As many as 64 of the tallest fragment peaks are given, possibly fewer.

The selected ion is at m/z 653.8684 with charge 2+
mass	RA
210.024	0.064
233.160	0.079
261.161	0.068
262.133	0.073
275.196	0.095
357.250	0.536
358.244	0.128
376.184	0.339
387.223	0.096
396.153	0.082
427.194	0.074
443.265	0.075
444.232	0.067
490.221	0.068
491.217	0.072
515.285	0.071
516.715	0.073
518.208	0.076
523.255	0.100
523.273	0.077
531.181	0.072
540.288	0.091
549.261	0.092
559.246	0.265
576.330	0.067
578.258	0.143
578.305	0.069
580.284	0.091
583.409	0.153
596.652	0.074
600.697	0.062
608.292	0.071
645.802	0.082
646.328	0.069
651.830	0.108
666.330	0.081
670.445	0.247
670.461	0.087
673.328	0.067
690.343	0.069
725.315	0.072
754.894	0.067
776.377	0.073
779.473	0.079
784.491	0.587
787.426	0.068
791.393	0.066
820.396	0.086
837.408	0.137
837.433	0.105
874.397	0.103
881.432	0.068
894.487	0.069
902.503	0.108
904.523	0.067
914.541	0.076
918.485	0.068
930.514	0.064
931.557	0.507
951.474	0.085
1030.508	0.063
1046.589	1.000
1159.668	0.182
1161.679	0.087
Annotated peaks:
ion	m/z
y3 +PIK	357.250
y5 +II	583.409
y6 +S	670.445
y7 +N	784.491
y8 +F	931.557
y9 +D	1046.589
y10 +L	1159.668
b2 +FL	261.161
b3 +D	376.184
b4 +F	523.255
b7 +NSI	837.408
y8-NH3	914.541
y9-NH3^2+	515.285
b7-NH3	820.396
b9-NH3	1030.508
Candidate sequences:
1. FLDFNSIIPIK (prob. 99%)
Modifications: none | Theoretical neutral mass: 1305.7333 Da | Share of listed intensity explained: 50% | Bonds covered: 8 of 10 | Protein: Calpain-7 (CAPN7, Q9Y6W3) | Protein's organism: Homo sapiens | Measured neutral mass: 1305.722 Da | Specificity: one end was not made by the enzyme | Order taken from the database: P9-K11

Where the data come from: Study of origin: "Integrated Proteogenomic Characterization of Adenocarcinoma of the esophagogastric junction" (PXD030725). The sample material stems from Homo sapiens. Sample details: material: esophagogastric junction tissue. The peptides come from proteins digested with trypsin. Acquired on autoflex.